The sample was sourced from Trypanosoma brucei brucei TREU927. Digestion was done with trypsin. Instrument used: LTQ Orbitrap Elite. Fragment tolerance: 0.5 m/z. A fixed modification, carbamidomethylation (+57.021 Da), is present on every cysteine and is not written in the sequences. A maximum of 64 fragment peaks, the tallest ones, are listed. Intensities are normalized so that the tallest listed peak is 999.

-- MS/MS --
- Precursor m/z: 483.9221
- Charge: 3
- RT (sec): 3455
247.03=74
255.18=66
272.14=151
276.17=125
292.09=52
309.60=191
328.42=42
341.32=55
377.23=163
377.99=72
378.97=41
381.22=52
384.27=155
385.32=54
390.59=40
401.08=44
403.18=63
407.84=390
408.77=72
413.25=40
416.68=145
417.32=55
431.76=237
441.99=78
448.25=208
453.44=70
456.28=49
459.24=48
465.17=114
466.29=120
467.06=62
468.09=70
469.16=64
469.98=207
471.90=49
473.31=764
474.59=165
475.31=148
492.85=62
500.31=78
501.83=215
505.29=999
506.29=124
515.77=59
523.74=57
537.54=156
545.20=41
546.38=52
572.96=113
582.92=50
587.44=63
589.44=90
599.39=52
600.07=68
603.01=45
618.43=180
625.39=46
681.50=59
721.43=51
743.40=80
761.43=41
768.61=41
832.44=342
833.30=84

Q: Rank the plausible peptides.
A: VFNAIDTAIGAAMR
Estimated confidence: 0.99

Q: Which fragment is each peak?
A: 377.23 (y3 +AMR), 448.25 (y4 +A), 505.29 (y5 +G), 618.43 (y6 +I), 309.60 (y6 2+), 453.44 (y9 2+ +DTA), 761.43 (b7), 381.22 (b7 2+), 832.44 (b8 +A), 416.68 (b8 2+), 473.31 (b9 2+ +I), 501.83 (b10 2+ +G), 537.54 (b11 2+ +A), 572.96 (b12 2+ +A), 743.40 (b7-H2O), 407.84 (b8-H2O 2+), 506.29 (y5 13C), 833.30 (b8 13C)